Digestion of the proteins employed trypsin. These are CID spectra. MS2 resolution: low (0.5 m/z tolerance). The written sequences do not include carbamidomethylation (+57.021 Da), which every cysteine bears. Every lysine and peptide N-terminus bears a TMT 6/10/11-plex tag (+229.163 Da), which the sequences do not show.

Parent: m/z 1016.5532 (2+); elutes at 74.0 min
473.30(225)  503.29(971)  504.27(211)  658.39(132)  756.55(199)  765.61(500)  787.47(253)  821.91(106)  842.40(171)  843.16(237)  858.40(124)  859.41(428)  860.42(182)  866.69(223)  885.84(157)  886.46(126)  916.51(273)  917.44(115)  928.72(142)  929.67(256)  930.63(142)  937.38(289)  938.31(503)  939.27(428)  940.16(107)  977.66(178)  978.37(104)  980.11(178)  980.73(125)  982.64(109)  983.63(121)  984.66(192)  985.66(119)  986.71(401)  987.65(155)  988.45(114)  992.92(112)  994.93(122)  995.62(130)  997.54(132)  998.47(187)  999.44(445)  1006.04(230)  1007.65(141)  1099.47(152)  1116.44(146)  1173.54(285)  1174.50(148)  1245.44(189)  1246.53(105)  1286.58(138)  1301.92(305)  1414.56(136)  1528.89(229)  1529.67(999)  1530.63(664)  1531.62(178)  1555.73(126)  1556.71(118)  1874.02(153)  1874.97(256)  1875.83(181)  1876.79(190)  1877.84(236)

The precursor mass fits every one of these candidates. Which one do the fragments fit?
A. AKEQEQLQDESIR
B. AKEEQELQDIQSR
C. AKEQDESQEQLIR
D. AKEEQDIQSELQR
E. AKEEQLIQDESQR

B.

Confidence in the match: very strong, 99%
Identified fragments:
y4 503.29
y7 859.41
y8 988.45
y9 1116.44
y10 1245.44
y12++ 866.69
b2 658.39
b3 787.47
b4 916.51
b6 1173.54
b7 1286.58
b9 1529.67
b9++ 765.61
b10++ 821.91
b12++ 929.67
y7-NH3 842.40
y9-NH3 1099.47
precursor-H2O++ 1007.65
y4 isotope 504.27
y7 isotope 860.42
b4 isotope 917.44
b6 isotope 1174.50
y10 isotope 1246.53
b9 isotope 1530.63